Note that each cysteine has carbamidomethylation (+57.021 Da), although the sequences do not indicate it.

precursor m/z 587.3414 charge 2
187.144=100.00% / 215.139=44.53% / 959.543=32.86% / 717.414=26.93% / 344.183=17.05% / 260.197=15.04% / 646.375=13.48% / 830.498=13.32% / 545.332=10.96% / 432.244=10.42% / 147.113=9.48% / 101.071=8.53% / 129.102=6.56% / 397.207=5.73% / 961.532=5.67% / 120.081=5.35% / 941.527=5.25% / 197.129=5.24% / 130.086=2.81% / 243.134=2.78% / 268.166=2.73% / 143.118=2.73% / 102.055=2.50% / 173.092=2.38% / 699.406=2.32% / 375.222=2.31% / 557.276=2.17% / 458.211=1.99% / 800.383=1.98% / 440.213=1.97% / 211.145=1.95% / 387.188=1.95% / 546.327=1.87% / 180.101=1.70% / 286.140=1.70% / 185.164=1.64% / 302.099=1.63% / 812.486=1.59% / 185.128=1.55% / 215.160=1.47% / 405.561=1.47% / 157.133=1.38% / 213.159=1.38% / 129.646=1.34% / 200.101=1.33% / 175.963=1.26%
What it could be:
#1 TLELATLGDLK [almost certain]
Mods: none; Mass error: +2.5 ppm; Intensity explained: 86%; Bonds covered: 9 of 10; Protein: Coatomer subunit beta (COPB1, P53618); Location: 757-767; Species: Homo sapiens; Measured neutral mass: 1172.668 Da; Order taken from the database: T1-L2
Ions assigned:
147.113  y1
260.197  y2
375.222  y3
432.244  y4
545.332  y5
646.375  y6
717.414  y7
830.498  y8
959.543  y9
215.139  b2
344.183  b3
129.102  y1-H2O
130.086  y1-NH3
699.406  y7-H2O
812.486  y8-H2O
941.527  y9-H2O
197.129  b2-H2O
187.144  a2
157.133  internal LA-CO
173.092  internal AT
185.128  internal LA
243.134  internal LE
286.140  internal LGD
387.188  internal TLGD
102.055  imm E

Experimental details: Material from Homo sapiens was analysed. Method used for fragmentation: HCD.